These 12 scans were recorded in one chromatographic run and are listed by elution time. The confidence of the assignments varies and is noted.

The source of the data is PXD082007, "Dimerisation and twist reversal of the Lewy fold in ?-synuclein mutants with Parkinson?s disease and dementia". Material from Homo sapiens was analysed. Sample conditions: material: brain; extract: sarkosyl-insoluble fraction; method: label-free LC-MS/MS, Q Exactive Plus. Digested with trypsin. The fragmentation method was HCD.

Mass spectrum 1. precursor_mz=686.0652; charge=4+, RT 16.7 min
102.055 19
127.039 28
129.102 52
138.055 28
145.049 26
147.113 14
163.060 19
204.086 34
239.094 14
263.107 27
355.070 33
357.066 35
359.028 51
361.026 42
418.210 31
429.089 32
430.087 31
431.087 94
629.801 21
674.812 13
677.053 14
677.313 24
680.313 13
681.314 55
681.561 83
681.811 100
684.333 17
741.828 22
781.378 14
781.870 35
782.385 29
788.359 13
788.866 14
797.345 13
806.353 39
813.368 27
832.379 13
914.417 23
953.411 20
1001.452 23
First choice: no confident match
Precursor neutral mass: 2740.232 Da

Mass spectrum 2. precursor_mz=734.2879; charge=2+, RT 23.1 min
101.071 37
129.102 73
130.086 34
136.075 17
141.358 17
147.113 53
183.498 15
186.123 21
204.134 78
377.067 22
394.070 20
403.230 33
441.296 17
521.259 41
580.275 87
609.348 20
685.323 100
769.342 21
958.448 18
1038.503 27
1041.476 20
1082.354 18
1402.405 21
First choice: unknown
Precursor neutral mass: 1466.561 Da

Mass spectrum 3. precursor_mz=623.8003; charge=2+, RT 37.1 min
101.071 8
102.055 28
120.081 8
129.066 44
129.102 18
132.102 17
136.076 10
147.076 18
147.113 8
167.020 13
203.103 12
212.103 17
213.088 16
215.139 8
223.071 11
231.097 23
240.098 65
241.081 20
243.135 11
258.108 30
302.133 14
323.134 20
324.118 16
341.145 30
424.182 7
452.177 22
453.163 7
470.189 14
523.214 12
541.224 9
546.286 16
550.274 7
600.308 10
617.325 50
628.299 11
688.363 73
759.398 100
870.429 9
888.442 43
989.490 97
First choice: no reliable match
Precursor neutral mass: 1245.586 Da

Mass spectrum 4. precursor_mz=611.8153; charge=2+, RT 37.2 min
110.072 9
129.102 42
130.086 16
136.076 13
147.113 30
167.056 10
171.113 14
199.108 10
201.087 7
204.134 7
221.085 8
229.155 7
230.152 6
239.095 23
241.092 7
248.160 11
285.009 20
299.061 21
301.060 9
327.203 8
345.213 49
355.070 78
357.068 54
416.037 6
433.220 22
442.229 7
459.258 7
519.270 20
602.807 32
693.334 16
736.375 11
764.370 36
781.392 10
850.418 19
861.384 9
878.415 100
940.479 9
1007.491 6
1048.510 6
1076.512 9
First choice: not identified
Precursor neutral mass: 1221.616 Da

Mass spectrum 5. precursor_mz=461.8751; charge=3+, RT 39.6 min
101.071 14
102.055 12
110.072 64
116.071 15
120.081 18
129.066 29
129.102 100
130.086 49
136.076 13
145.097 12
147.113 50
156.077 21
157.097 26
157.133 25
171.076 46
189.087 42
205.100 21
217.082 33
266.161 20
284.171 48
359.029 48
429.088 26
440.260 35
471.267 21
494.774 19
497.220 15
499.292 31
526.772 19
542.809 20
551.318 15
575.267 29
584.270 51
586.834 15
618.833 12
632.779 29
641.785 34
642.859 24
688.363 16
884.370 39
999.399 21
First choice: TDTFRGFC[+57.0215]DHK
Est. probability: 0.90
Cleavages seen: 4 of 10
Protein match: Protein arginine methyltransferase NDUFAF7, mitochondrial (NDUFAF7, Q7L592)
Residues: 308-318
Organism: Homo sapiens
Precursor neutral mass: 1382.603 Da
Assignments: 147.113 -> y1 | 284.171 -> y2 | 584.270 -> y9++ | 641.785 -> y10++ | 217.082 -> b2 | 129.102 -> y1-H2O | 130.086 -> y1-NH3 | 266.161 -> y2-H2O | 575.267 -> y9-H2O++ | 632.779 -> y10-H2O++ | 189.087 -> a2 | 110.072 -> imm H | 120.081 -> imm F

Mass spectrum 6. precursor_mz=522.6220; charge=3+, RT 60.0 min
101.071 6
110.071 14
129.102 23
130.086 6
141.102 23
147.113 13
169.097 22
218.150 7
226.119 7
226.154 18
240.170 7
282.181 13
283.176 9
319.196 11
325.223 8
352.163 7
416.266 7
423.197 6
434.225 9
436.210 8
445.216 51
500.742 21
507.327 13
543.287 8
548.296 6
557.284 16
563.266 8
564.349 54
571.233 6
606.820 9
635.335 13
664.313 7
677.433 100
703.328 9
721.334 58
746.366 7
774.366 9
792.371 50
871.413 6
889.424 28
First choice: TATADDKKLQFSLK
Est. probability: 0.30
Also possible: QPLTYRLSKEMAK at M+1 (confidence 0.20)
More than one sequence is compatible with the scan.
Precursor neutral mass: 1564.844 Da
Assignments for the leading candidate: 147.113 -> y1 | 703.328 -> b7 | 352.163 -> b7++ | 129.102 -> y1-H2O | 130.086 -> y1-NH3 | 101.071 -> imm Q

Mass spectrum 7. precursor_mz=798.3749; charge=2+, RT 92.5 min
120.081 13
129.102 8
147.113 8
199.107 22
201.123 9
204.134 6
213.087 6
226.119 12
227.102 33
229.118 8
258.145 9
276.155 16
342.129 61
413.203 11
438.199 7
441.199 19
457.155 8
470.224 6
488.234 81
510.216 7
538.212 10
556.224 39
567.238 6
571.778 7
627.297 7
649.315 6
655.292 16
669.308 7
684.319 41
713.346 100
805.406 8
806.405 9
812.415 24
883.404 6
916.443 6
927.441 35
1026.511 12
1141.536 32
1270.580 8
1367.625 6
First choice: no peptide assigned
Precursor neutral mass: 1594.735 Da

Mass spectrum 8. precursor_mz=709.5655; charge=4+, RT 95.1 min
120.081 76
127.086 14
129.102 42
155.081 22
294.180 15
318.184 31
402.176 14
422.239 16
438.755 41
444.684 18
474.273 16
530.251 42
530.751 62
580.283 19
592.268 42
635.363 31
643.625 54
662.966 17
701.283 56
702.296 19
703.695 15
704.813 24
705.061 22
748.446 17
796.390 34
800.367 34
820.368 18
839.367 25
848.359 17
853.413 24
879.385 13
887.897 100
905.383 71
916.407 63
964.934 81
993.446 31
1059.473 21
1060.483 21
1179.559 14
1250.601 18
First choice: unassigned
Precursor neutral mass: 2834.233 Da

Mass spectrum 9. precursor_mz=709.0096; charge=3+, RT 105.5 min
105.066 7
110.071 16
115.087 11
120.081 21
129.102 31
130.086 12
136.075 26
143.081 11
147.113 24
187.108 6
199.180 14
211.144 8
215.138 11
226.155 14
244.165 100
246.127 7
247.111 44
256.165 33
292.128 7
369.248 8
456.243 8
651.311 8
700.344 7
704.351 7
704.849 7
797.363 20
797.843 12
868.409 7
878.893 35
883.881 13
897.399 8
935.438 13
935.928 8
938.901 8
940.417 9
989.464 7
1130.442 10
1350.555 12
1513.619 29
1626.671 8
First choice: AALIYTC[+57.0215]TVC[+57.0215]RTQMPDPK
Est. probability: 0.90
Cleavages seen: 7 of 17
Protein match: Zinc finger protein 706 (ZNF706, Q9Y5V0)
Residues: 35-52
Organism: Homo sapiens
Precursor neutral mass: 2124.007 Da
Assignments: 147.113 -> y1 | 244.165 -> y2 | 456.243 -> y4 | 797.363 -> y13++ | 878.893 -> y14++ | 935.438 -> y15++ | 143.081 -> b2 | 256.165 -> b3 | 369.248 -> b4 | 129.102 -> y1-H2O | 130.086 -> y1-NH3 | 226.155 -> y2-H2O | 115.087 -> a2 | 136.075 -> imm Y

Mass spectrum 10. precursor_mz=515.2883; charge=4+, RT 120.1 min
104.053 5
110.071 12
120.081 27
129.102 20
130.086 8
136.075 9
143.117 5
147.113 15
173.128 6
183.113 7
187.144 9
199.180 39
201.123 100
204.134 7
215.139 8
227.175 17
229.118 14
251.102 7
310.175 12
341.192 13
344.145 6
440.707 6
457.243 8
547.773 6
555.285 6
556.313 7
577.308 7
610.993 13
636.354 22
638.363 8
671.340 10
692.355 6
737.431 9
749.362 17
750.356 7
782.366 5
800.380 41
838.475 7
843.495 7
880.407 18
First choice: GLSDEQIHTILQVLGHVAK
Est. probability: 0.30
Also possible: VQREKANGTTVHVGIHPSK (confidence 0.10)
More than one sequence is compatible with the scan.
Precursor neutral mass: 2057.124 Da
Assignments for the leading candidate: 147.113 -> y1 | 880.407 -> b8 | 440.707 -> b8++ | 547.773 -> b10++ | 129.102 -> y1-H2O | 130.086 -> y1-NH3 | 201.123 -> y2-NH3 | 143.117 -> a2 | 110.071 -> imm H

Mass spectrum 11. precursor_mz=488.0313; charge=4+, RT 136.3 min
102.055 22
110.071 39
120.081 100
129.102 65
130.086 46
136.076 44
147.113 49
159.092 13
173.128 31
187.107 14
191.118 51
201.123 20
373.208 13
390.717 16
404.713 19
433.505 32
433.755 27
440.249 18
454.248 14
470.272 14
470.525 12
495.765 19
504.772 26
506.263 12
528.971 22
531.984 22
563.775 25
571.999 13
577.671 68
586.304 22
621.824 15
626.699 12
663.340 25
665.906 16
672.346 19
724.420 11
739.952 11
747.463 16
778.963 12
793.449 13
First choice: AFHDLVRVIRQQIPEK
Est. probability: 0.90
Cleavages seen: 5 of 15
Protein match: Ras-related protein M-Ras (MRAS, O14807)
Residues: 167-182
Organism: Homo sapiens
Precursor neutral mass: 1948.096 Da
Assignments: 147.113 -> y1 | 373.208 -> y3 | 187.107 -> y3++ | 531.984 -> y13+++ | 577.671 -> y14+++ | 433.505 -> y14++++ | 626.699 -> y15+++ | 470.272 -> y15++++ | 129.102 -> y1-H2O | 130.086 -> y1-NH3 | 191.118 -> a2 | 102.055 -> imm E | 110.071 -> imm H | 120.081 -> imm F | 433.755 -> y14++++ 13C | 470.525 -> y15++++ 13C

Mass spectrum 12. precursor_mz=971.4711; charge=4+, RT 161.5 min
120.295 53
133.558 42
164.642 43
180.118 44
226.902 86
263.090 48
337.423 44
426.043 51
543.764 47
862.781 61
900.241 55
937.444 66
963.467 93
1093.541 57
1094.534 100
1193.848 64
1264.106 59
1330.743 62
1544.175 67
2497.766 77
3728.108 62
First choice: no peptide assigned
Precursor neutral mass: 3881.855 Da